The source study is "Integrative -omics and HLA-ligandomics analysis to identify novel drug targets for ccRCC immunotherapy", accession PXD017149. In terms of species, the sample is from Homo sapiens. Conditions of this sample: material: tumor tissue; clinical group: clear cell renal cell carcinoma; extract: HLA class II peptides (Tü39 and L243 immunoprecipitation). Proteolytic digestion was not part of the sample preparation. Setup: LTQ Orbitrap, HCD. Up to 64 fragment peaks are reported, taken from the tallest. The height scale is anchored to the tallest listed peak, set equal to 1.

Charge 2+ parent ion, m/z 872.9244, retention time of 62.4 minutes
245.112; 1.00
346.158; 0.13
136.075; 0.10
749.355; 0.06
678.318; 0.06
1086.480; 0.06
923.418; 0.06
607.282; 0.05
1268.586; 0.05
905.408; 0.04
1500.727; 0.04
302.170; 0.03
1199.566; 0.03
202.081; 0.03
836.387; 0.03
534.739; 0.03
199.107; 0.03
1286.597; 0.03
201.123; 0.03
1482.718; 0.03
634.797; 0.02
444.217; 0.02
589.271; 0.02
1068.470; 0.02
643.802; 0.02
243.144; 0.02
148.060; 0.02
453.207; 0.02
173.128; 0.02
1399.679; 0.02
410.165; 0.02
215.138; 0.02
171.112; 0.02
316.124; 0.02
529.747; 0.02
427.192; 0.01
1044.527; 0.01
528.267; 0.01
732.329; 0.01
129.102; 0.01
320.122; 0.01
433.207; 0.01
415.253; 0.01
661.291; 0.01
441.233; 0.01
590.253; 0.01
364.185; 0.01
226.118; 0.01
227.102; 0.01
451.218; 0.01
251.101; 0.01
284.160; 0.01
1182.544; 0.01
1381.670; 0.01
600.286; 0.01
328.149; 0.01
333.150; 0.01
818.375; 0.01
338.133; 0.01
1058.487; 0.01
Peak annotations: {"148.06": "y1", "245.11": "y2", "346.16": "y3", "202.08": "b2", "316.12": "b3", "444.22": "b4", "607.28": "b5", "678.32": "b6", "749.36": "b7", "836.39": "b8", "923.42": "b9", "1086.48": "b10", "1199.57": "b11", "600.29": "b11++", "1286.60": "b12", "643.80": "b12++", "1399.68": "b13", "1500.73": "b14", "227.10": "y2-H2O", "328.15": "y3-H2O", "441.23": "y4-H2O", "528.27": "y5-H2O", "427.19": "b4-NH3", "589.27": "b5-H2O", "590.25": "b5-NH3", "661.29": "b6-NH3", "732.33": "b7-NH3", "818.38": "b8-H2O", "905.41": "b9-H2O", "453.21": "b9-H2O++", "1068.47": "b10-H2O", "534.74": "b10-H2O++", "1182.54": "b11-NH3", "1268.59": "b12-H2O", "634.80": "b12-H2O++", "1381.67": "b13-H2O", "1482.72": "b14-H2O", "1058.49": "a10", "171.11": "internal TP-CO", "173.13": "internal LS-CO", "199.11": "internal TP", "201.12": "internal LS", "215.14": "internal LT", "243.14": "internal NK", "251.10": "internal SY", "284.16": "internal SLT-H2O", "302.17": "internal SLT", "320.12": "internal SSY-H2O", "338.13": "internal SSY", "364.19": "internal SYL", "415.25": "internal LSLT", "451.22": "internal SSYL", "136.08": "imm. Y"}
Candidate peptides:
1) SNNKYAASSYLSLTPE | high
Chemical formula: C76H117N19O28; Monoisotopic mass: 1743.8315 Da; Intensity explained: 96%; Backbone bonds with an ion: 14 of 15; Measured neutral mass: 1743.834 Da